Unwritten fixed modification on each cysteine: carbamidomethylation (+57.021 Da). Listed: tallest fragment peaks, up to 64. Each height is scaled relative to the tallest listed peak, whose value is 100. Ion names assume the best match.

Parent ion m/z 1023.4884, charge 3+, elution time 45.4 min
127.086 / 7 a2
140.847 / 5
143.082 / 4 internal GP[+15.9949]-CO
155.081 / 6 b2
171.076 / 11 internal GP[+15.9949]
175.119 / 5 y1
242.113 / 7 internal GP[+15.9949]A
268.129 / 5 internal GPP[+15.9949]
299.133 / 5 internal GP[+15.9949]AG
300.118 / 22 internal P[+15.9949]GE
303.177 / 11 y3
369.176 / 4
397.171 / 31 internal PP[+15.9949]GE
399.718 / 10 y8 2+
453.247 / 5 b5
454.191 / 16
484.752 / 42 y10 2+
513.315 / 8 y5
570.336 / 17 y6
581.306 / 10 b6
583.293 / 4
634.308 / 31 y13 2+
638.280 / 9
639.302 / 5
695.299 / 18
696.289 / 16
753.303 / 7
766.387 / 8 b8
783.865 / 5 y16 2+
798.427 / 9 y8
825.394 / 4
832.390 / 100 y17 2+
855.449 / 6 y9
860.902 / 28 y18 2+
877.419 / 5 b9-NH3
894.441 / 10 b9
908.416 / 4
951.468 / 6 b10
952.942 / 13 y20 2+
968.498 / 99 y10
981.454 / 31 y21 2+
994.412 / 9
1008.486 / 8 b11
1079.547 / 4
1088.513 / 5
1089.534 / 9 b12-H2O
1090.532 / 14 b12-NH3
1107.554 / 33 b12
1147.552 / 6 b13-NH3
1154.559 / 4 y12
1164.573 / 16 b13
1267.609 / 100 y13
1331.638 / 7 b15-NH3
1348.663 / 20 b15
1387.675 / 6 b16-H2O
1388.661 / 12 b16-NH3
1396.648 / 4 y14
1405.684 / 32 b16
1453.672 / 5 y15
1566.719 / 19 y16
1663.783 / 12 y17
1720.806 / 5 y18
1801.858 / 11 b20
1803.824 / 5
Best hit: GPQGLQGQQGGVGP[+15.9949]AGPP[+15.9949]GEP[+15.9949]GEP[+15.9949]GPMGPIGAR
Conf.: 0.75
Neutral mass: 3067.443 Da

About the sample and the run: Derived from Rattus norvegicus. The digesting enzyme was trypsin. Note that the data were acquired on Orbitrap Fusion with HCD fragmentation.